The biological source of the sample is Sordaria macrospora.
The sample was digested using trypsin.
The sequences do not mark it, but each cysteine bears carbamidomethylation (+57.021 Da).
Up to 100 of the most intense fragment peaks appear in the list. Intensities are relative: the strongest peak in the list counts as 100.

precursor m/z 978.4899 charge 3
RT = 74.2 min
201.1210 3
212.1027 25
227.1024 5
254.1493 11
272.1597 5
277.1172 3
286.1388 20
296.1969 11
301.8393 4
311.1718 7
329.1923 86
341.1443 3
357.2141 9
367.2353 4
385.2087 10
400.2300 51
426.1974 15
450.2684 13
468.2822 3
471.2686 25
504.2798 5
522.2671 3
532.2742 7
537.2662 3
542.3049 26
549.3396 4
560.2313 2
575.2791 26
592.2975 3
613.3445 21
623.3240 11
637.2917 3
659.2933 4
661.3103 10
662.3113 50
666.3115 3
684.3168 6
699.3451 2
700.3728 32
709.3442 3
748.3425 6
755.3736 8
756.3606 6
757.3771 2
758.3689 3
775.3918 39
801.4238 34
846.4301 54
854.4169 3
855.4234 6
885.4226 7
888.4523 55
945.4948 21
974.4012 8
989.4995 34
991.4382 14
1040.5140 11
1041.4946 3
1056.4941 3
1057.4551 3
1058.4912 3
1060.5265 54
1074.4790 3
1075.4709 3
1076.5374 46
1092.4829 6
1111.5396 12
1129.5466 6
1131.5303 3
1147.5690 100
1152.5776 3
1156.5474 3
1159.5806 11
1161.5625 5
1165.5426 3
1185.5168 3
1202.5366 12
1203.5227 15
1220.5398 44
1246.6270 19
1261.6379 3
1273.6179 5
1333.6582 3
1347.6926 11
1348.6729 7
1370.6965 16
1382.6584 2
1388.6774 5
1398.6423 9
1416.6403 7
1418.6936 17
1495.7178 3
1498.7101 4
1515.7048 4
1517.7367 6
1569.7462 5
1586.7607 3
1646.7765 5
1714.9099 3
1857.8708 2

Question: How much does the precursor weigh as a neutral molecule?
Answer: Multiplying (m/z − 1.00728) by 3 gives a neutral mass of 2932.448 Da.

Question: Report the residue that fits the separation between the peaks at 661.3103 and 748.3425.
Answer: Taking the difference yields 87.0322, in agreement with serine (S), residue mass 87.0320.

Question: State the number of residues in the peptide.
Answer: The peptide has 30 residues.

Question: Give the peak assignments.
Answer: 201.1210 (internal-TV) | 254.1493 (internal-VAT-H2O) | 272.1597 (internal-VAT) | 277.1172 (internal-FE) | 286.1388 (b3+) | 296.1969 (internal-PVV) | 311.1718 (internal-AAAP) | 329.1923 (y3+) | 357.2141 (a4+) | 367.2353 (internal-PVVA) | 385.2087 (b4+) | 400.2300 (y4+) | 468.2822 (internal-PVVAT) | 471.2686 (y5+) | 504.2798 (a5+) | 532.2742 (b5+) | 542.3049 (y6+) | 613.3445 (y7+) | 661.3103 (b6+) | 700.3728 (y8+) | 748.3425 (b7+) | 801.4238 (y9+) | 888.4523 (y10+) | 974.4012 (b9-NH3+) | 989.4995 (y11+) | 991.4382 (b9+) | 1074.4790 (b10-H2O+) | 1075.4709 (b10-NH3+) | 1076.5374 (y12+) | 1092.4829 (b10+) | 1129.5466 (y13-H2O+) | 1147.5690 (y13+) | 1202.5366 (b11-H2O+) | 1203.5227 (b11-NH3+) | 1220.5398 (b11+) | 1246.6270 (y14+) | 1347.6926 (y15+) | 1398.6423 (b13-H2O+) | 1416.6403 (b13+) | 1498.7101 (b14-NH3+) | 1515.7048 (b14+) | 1569.7462 (b15-NH3+) | 1586.7607 (b15+)

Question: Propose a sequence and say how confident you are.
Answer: GLDVFESNETQPVVATVASTSTSAAAAPGR
Reliability: 99%
Probable co-eluting peptide: GLEGPETPFEAGREVFQVQSGNPNPNVDVAISPSSER [z=4] - 575.2791 (y5+) | 662.3113 (y6+) | 684.3168 (b7+) | 775.3918 (y7+) | 846.4301 (y8+) | 945.4948 (y9+) | 1060.5265 (y10+) | 1370.6965 (y13+)